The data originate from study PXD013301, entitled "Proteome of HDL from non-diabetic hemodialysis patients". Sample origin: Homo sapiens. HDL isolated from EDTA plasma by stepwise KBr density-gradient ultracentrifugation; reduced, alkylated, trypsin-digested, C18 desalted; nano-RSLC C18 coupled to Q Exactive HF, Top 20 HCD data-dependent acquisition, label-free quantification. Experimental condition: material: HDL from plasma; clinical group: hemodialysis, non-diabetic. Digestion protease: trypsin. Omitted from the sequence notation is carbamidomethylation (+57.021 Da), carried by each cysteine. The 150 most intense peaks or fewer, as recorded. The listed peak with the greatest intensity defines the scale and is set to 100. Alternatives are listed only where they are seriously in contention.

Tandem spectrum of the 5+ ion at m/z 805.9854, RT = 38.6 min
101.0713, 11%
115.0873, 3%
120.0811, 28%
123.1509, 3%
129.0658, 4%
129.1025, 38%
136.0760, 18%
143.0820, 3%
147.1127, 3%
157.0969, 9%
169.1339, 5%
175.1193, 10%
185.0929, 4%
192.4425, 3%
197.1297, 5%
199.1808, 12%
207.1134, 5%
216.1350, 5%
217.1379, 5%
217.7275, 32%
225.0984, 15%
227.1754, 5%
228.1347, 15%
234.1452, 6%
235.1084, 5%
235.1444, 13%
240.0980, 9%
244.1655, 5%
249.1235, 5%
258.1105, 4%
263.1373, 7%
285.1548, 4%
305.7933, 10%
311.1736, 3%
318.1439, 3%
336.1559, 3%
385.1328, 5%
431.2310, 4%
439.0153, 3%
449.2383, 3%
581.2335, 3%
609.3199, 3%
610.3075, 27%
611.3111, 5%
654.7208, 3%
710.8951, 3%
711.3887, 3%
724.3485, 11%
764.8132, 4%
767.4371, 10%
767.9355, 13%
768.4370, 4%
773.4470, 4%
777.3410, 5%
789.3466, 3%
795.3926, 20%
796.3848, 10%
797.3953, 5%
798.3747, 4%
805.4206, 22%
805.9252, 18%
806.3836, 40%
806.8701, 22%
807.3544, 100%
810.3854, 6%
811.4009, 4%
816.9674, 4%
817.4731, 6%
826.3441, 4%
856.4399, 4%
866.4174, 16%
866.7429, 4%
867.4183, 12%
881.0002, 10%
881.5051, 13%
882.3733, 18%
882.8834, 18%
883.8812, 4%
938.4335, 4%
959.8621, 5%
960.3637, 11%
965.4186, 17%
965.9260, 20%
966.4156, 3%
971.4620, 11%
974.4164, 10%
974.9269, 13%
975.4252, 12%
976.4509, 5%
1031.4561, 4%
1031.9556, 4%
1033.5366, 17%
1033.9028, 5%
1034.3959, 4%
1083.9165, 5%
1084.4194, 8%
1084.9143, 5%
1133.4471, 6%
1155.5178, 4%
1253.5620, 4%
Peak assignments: 101.0713 [imm. Q], 120.0811 [imm. F], 175.1193 [y(1)], 207.1134 [a(2)], 235.1084 [b(2)], 318.1439 [b(3)-H2O], 336.1559 [b(3)], 431.2310 [b(4)-H2O], 449.2383 [b(4)], 610.3075 [y(5)], 611.3111 [y(5) iso1], 710.8951 [b(13)++], 764.8132 [y(13)++], 767.4371 [b(14)++], 767.9355 [b(14)++ iso1], 768.4370 [b(14)++ iso2], 773.4470 [b(7)], 810.3854 [y(7)], 816.9674 [b(15)++], 817.4731 [b(15)++ iso1], 881.0002 [b(16)++], 881.5051 [b(16)++ iso1], 938.4335 [y(8)], 959.8621 [y(16)++], 960.3637 [y(16)++ iso1], 974.4164 [y(25)+++], 1083.9165 [y(18)++], 1084.4194 [y(18)++ iso1], 1084.9143 [y(18)++ iso2], 1133.4471 [y(19)++]
Proposed sequence: SFTIKPVGFKDSLIVQVTFDCDCACQAQAEPNSHR
Certainty: 90%
Modifications: only the fixed ones
Elemental formula: C173H269N49O56S3
Explained intensity: 24%
Cleavages seen: 16 of 34
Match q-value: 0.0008
Protein's organism: Homo sapiens
Precursor neutral mass: 4024.891 Da